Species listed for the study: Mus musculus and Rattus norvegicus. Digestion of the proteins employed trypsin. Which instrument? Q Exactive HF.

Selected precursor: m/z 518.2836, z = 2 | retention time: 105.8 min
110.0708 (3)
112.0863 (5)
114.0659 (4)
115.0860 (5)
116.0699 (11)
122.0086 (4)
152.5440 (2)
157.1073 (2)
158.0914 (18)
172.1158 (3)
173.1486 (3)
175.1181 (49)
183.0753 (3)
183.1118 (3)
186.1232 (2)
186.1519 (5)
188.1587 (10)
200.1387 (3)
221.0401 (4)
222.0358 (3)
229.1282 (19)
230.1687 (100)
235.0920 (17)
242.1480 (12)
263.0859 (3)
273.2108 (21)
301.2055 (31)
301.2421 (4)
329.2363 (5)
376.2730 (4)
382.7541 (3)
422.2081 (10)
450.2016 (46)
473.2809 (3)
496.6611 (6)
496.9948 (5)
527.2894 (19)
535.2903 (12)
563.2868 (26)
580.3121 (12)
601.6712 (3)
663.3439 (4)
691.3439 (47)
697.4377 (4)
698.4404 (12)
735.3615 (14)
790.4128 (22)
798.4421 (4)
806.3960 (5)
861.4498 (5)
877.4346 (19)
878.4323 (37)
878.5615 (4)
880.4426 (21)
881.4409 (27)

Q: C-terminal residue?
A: R, arginine.

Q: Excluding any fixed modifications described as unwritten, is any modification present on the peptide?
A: Yes. What should be reported: a TMT 6/10/11-plex tag on the N-terminus and methylthio (MMTS) blocking on C2.

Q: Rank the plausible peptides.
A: {"(+229.16)-AC(+45.99)LQVAR": "95%"}

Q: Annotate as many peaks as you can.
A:
  112.0863 immonium R-17
  157.1073 y1-18
  158.0914 y1-17
  175.1181 y1
  229.1282 y2-17
  230.1687 cleaved tag
  235.0920 internal C(+45.99)L-28
  242.1480 internal LQ
  263.0859 internal C(+45.99)L
  273.2108 a1
  301.2055 b1
  422.2081 a2
  450.2016 b2
  473.2809 y4
  535.2903 a3
  563.2868 b3
  691.3439 b4
  735.3615 y6
  790.4128 b5
  861.4498 b6

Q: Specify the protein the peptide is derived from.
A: Isoamyl acetate-hydrolyzing esterase 1 homolog (Iah1, Q9DB29, Mus musculus), residues 165 to 171; the same sequence is also encoded elsewhere (other genes: 1).

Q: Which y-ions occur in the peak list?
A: y1, y4 and y6.

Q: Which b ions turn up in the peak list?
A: b1, b2, b3, b4, b5 and b6.

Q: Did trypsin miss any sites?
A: Zero.